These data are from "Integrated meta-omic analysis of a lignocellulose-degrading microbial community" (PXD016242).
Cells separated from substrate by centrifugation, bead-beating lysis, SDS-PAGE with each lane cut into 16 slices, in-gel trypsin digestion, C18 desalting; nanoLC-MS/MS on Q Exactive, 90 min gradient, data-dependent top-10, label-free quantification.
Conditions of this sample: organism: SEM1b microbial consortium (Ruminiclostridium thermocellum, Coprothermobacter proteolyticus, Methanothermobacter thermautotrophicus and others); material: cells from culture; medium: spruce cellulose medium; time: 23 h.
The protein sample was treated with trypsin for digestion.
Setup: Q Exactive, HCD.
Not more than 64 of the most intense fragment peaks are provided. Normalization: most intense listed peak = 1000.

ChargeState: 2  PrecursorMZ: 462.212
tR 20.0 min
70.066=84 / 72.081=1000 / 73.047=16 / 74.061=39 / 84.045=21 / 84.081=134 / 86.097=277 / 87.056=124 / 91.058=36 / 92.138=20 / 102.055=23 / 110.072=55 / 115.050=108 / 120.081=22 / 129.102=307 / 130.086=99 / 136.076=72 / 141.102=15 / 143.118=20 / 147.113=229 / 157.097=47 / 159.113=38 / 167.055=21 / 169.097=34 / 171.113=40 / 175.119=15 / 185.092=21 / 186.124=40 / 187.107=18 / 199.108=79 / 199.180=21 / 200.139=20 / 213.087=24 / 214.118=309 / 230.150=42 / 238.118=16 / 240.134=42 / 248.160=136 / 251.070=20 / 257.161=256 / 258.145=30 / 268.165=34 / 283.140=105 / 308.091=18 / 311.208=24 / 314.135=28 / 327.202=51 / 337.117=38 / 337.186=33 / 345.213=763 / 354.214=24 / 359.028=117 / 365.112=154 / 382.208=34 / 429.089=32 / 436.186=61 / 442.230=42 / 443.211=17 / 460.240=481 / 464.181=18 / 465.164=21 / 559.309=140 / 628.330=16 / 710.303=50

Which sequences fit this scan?
GGVC(+47.98)VDPTK
Posterior probability: 0.90

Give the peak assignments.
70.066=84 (imm(P)) / 72.081=1000 (imm(V)) / 73.047=16 (unknown) / 74.061=39 (imm(T)) / 84.045=21 (unknown) / 84.081=134 (imm(K-NH3)) / 86.097=277 (unknown) / 87.056=124 (a2) / 91.058=36 (unknown) / 92.138=20 (unknown) / 102.055=23 (unknown) / 110.072=55 (unknown) / 115.050=108 (b2) / 120.081=22 (unknown) / 129.102=307 (y1-H2O) / 130.086=99 (y1-NH3) / 136.076=72 (unknown) / 141.102=15 (unknown) / 143.118=20 (unknown) / 147.113=229 (y1) / 157.097=47 (GV internal) / 159.113=38 (unknown) / 167.055=21 (unknown) / 169.097=34 (unknown) / 171.113=40 (PT-CO internal) / 175.119=15 (unknown) / 185.092=21 (DP-CO internal) / 186.124=40 (a3) / 187.107=18 (unknown) / 199.108=79 (PT internal) / 199.180=21 (unknown) / 200.139=20 (unknown) / 213.087=24 (DP internal) / 214.118=309 (b3) / 230.150=42 (y2-H2O) / 238.118=16 (unknown) / 240.134=42 (unknown) / 248.160=136 (y2) / 251.070=20 (VC(+47.98) internal) / 257.161=256 (unknown) / 258.145=30 (unknown) / 268.165=34 (unknown) / 283.140=105 (unknown) / 308.091=18 (GVC(+47.98) internal) / 311.208=24 (unknown) / 314.135=28 (DPT internal) / 327.202=51 (y3-H2O) / 337.117=38 (a4) / 337.186=33 (unknown) / 345.213=763 (y3) / 354.214=24 (unknown) / 359.028=117 (unknown) / 365.112=154 (b4) / 382.208=34 (unknown) / 429.089=32 (unknown) / 436.186=61 (a5) / 442.230=42 (y4-H2O) / 443.211=17 (y4-NH3) / 460.240=481 (y4) / 464.181=18 (b5) / 465.164=21 (VC(+47.98)VD internal) / 559.309=140 (y5) / 628.330=16 (unknown) / 710.303=50 (y6)

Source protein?
Glutamate dehydrogenase (COPRO5265_0158, B5Y6Y1, Coprothermobacter proteolyticus), residues 108 to 116.